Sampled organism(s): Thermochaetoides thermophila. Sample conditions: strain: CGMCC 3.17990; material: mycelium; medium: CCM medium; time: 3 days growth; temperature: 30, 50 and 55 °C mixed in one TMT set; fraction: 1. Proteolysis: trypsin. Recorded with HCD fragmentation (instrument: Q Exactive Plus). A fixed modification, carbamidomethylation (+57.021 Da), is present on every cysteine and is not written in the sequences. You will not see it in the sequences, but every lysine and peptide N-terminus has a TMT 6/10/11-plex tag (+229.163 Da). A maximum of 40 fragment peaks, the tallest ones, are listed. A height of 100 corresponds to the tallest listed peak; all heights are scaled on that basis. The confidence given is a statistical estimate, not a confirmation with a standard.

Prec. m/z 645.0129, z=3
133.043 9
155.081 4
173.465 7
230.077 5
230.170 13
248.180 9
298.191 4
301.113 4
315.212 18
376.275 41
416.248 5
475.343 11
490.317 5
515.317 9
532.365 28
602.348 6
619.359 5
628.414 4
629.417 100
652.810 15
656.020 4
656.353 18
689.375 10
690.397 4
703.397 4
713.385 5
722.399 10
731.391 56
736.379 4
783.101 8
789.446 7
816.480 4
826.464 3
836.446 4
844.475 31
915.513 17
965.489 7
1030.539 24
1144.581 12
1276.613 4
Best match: WVSEIADNCPGVK (99%)
Modified residues: only the fixed ones
Calculated mass: 1932.0181 Da
Error: -0.6 ppm
Intensity explained: 77%
Bonds covered: 12 of 12
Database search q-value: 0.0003
Source protein: GTP-binding protein RHO3 (CTHT_0001180, G0RZ01)
Ion assignments:
133.043 9 immonium C(cam)
155.081 4 int PG
173.465 7 ?
230.077 5 int DN
230.170 13 cleaved tag
248.180 9 ?
298.191 4 ?
301.113 4 int ADN
315.212 18 y4²⁺
376.275 41 y1
416.248 5 b1
475.343 11 y2
490.317 5 ?
515.317 9 b2
532.365 28 y3
602.348 6 b3
619.359 5 ?
628.414 4 ?
629.417 100 y4
652.810 15 ?
656.020 4 ?
656.353 18 ?
689.375 10 ?
690.397 4 ?
703.397 4 a4
713.385 5 b4-H2O
722.399 10 ?
731.391 56 b4
736.379 4 ?
783.101 8 ?
789.446 7 y5
816.480 4 a5
826.464 3 b5-H2O
836.446 4 ?
844.475 31 b5
915.513 17 b6
965.489 7 ?
1030.539 24 b7
1144.581 12 b8
1276.613 4 ?